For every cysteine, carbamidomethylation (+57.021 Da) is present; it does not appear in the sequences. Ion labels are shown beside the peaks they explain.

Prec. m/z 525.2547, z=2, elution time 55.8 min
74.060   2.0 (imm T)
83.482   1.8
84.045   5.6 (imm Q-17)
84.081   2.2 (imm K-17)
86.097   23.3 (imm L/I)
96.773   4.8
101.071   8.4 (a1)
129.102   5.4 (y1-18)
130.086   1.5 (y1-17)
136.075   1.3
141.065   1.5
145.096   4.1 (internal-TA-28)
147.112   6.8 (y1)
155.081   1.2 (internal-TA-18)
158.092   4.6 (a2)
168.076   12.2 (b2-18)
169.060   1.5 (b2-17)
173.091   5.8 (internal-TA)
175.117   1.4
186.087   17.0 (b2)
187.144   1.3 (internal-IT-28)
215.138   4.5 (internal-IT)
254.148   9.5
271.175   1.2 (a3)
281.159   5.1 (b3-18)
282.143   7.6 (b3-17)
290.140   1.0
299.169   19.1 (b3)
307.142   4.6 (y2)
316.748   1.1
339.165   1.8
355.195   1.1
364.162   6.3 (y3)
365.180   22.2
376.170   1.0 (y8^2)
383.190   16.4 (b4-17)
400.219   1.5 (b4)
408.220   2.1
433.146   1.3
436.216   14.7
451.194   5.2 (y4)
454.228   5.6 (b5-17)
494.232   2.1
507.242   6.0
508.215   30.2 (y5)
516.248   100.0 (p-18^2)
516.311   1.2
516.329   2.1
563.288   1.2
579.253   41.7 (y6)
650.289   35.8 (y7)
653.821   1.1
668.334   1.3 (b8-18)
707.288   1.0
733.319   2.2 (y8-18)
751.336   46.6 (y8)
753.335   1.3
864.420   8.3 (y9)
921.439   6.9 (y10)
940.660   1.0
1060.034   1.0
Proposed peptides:
1. QGITAAGSGCK (secure, 99%)
Modifications: only the fixed ones
Molecular formula: C41H72N14O16S
Intensity explained: 84%
Bonds covered: 10 of 10
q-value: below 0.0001
Neutral mass: 1048.495 Da
Order not shown by the fragments: none

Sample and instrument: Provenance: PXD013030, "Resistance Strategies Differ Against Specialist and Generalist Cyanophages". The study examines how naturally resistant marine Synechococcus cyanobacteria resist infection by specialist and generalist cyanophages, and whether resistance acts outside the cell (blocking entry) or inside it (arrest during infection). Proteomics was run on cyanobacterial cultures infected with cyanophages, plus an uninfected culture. Sample details: organism: Synechococcus; treatment: cyanophage infection. Peptides were produced with trypsin as the protease. Measured on Q Exactive (HCD).